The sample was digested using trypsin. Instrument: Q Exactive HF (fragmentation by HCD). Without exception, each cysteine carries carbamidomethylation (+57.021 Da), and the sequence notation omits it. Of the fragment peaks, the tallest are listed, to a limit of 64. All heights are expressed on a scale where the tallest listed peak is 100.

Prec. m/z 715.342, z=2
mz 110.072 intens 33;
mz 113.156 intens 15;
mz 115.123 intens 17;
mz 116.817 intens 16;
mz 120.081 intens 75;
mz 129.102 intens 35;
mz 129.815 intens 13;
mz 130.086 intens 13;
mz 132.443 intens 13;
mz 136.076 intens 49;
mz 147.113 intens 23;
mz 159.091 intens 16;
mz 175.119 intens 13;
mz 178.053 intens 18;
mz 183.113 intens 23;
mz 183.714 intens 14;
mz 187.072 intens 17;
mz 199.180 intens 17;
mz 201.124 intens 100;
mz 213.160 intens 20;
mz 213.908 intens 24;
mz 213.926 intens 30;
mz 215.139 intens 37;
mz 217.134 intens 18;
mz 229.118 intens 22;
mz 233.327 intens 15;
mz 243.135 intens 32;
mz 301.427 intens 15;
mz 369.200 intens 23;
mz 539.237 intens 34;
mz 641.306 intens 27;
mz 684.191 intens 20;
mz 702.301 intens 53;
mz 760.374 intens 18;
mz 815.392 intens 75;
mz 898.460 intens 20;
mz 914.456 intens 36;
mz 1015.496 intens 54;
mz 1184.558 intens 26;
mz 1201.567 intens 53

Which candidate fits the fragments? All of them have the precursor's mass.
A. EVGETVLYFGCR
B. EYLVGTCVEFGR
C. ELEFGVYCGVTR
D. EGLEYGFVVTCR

Pick A, EVGETVLYFGCR.

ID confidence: 99%
Assigned peaks: 120.081 = imm(F), 136.076 = imm(Y), 175.119 = y1, 187.072 = internal GE, 201.124 = a2, 213.160 = internal VL, 229.118 = b2, 539.237 = y4, 702.301 = y5, 815.392 = y6, 914.456 = y7, 1015.496 = y8, 1201.567 = y10